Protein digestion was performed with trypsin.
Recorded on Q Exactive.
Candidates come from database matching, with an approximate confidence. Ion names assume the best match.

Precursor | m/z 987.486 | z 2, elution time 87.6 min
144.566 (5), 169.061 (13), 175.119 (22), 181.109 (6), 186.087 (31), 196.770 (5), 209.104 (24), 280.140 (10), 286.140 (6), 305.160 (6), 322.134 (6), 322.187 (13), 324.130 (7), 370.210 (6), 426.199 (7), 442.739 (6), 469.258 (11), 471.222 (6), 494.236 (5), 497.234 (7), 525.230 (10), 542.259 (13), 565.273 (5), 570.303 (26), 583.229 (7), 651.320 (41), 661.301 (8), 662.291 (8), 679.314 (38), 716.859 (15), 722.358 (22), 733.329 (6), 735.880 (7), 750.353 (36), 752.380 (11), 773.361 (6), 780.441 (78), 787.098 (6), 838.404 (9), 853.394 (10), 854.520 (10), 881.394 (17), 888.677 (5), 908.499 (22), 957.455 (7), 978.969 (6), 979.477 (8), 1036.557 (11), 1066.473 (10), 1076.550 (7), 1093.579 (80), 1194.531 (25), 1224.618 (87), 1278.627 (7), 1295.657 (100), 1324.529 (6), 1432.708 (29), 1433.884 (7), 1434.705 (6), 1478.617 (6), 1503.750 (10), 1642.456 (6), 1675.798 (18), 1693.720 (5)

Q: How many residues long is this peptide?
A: Peptide length = 18 residues.

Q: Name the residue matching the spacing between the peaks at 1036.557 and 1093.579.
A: Peak-to-peak difference 57.022; matches glycine (G), residue mass 57.021.

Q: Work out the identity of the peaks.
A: 169.061 is b2-NH3; 175.119 is y1; 181.109 is internal-AH-CO; 186.087 is b2; 209.104 is internal-AH; 280.140 is internal-AHA; 286.140 is internal-IGD; 305.160 is y2-NH3; 322.187 is y2; 324.130 is internal-DAH; 469.258 is y3; 471.222 is b5; 525.230 is b6-NH3; 542.259 is b6; 570.303 is y4; 651.320 is a7; 661.301 is b7-H2O; 662.291 is b7-NH3; 679.314 is b7; 716.859 is y12++; 722.358 is a8; 733.329 is b8-NH3; 750.353 is b8; 752.380 is y13++; 780.441 is y6; 838.404 is y15++; 853.394 is a9; 881.394 is b9; 908.499 is y7; 978.969 is precursor-NH3++; 979.477 is precursor-NH3++ isotope; 1036.557 is y8; 1066.473 is b11; 1076.550 is y9-NH3; 1093.579 is y9; 1194.531 is b12; 1224.618 is y10; 1278.627 is y11-NH3; 1295.657 is y11; 1432.708 is y12; 1503.750 is y13; 1675.798 is y15

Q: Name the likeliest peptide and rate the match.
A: {"ANIGDAHAMGQQPITFFR": "99%"}

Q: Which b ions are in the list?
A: b2, b5, b6, b7, b8, b9, b11 and b12.